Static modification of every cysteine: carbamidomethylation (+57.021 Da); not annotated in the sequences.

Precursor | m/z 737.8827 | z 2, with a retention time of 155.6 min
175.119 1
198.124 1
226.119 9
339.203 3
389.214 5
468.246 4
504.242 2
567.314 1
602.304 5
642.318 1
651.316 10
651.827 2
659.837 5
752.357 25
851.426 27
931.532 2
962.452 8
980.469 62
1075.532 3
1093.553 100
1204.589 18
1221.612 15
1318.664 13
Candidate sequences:
* GVPQIEVTFDVDR 0.99
Modifications: none | Monoisotopic mass: 1473.7464 Da | Error: +3.0 ppm | Backbone bonds with an ion: 10 of 12 | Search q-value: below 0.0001 | Protein: Chaperonin protein BiP (BN1205_095730, A0A0F7V8D8) | Location: 500-512 | Neutral mass: 1473.751 Da | Residues whose order the peaks leave open: G1-V2, V11-D12
Interpreted peaks:
ion	m/z
y1	175.119
y3	389.214
y4	504.242
y5	651.316
y6	752.357
y7	851.426
y8	980.469
y9	1093.553
y10	1221.612
y11	1318.664
y11^2+	659.837
y8-18	962.452
y10-17	1204.589
y10-18^2+	602.304
internal-PQ-28	198.124
internal-PQ	226.119
internal-PQI	339.203
internal-PQIE	468.246
internal-PQIEV	567.314

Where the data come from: The study's record names Homo sapiens and Toxoplasma gondii RH. The digesting enzyme was trypsin. The spectra were recorded on Q Exactive HF.